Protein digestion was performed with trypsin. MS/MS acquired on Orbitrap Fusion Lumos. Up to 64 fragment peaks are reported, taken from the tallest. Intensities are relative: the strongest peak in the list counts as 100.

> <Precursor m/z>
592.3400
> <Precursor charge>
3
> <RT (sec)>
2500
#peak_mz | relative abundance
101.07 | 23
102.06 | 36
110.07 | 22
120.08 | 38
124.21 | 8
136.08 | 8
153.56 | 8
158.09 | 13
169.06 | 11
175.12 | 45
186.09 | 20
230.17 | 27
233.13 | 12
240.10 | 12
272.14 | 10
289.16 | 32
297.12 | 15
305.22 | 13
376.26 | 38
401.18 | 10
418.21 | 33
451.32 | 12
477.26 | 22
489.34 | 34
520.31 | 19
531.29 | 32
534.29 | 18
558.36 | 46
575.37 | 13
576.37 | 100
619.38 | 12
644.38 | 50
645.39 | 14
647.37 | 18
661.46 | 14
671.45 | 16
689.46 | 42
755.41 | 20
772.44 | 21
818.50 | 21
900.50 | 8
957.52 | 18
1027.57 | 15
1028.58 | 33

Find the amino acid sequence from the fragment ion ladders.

The precursor sits at m/z 592.3400 with charge 3+, so the neutral mass is 1773.998 Da.

The y-ion series, read from the C-terminus, with a start of 19.018 (water plus a proton):
y1 175.12: +156.10 = R
y2 289.16: +114.04 = N
y3 418.21: +129.05 = E
y4 531.29: +113.08 = L/I
y5 644.38: +113.09 = L/I
y6 772.44: +128.06 = Q
y7 900.50: +128.06 = Q
y8 957.52: +57.02 = G
Last y ion to whole peptide (MH+): 817.49 = a gap, left open

b series (read from the N-terminus; start 1.007, a proton):
b1 376.26: +375.25 = A with the terminal +304.21
b2 489.34: +113.08 = L/I
b3 576.37: +87.03 = S
b4 689.46: +113.09 = L/I
b5 818.50: +129.04 = E

The sequence assigned to this spectrum is (+304.21)-ALSLEGQQLIENR, and its computed mass is 1773.991 Da. Note that the steps do not separate L from I.

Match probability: 99%
Peak identities:
101.07	immonium Q
102.06	immonium E
158.09	y1-NH3
175.12	y1
186.09	internal GQ
272.14	y2-NH3
289.16	y2
305.22	intact tag
376.26	b1
401.18	y3-NH3
418.21	y3
489.34	b2
531.29	y4
558.36	b3-H2O
576.37	b3
644.38	y5
661.46	a4
671.45	b4-H2O
689.46	b4
755.41	y6-NH3
772.44	y6
818.50	b5
900.50	y7
957.52	y8